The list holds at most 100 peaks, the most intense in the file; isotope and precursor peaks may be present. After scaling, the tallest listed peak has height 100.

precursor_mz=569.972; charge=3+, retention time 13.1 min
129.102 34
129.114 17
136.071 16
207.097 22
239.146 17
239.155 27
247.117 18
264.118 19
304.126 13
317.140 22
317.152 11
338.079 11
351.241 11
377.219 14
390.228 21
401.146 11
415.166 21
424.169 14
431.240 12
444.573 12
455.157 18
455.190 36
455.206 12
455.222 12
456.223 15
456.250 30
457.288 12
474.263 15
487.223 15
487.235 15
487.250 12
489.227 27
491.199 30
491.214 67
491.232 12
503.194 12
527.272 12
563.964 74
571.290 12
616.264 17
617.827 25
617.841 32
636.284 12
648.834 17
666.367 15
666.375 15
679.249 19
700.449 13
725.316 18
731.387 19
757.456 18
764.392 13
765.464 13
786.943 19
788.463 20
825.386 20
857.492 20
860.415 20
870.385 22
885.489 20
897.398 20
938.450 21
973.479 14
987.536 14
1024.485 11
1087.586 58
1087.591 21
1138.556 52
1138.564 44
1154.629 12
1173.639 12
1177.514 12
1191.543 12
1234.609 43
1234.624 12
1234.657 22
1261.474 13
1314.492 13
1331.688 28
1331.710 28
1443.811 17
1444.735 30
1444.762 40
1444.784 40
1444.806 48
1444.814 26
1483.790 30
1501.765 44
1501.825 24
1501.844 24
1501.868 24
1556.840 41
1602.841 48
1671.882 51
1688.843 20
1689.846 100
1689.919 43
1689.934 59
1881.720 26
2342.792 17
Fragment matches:
- y2+, 207.097
- y3+, 264.118
- y4+, 377.219
- y5-H2O+, 456.250
- y5+, 474.263
- y15+++, 527.272
- precursor-H2O+++, 563.964
- b11++, 617.827
- b12++, 666.367
- b6+, 700.449
- b8+, 885.489
- b10+, 1087.586
- b11+, 1234.657
- b12+, 1331.688
- b13+, 1444.784
- b14-H2O+, 1483.790
- b14+, 1501.825
- b15+, 1602.841
Best hit: KLKTQTNASDFPIGTS (confident)
Mods: none | Molecular formula: C74H122N20O26 | Monoisotopic mass: 1706.8839 Da | Share of listed intensity explained: 21% | Bond coverage: 9 of 15 | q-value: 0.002 | Protein: Complement receptor type 1 (CR1, P17927) | Precursor neutral mass: 1706.894 Da | Order not fixed by the main ion series: L2-T6, N7-A8, S9-D10

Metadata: Sampled organism(s): Homo sapiens. Recorded for this sample: run type: fraction series; strain: IHW09063; material: HLA-homozygous B lymphoblastoid cells; medium: RPMI with 15% fetal bovine serum and sodium pyruvate; extract: HLA-DQ-bound peptides (SPVL3 antibody affinity eluate); fraction: RP-HPLC fraction 18. Which protease was used? None; the peptides were measured undigested. The mass spectrometer used for acquisition was TripleTOF 5600.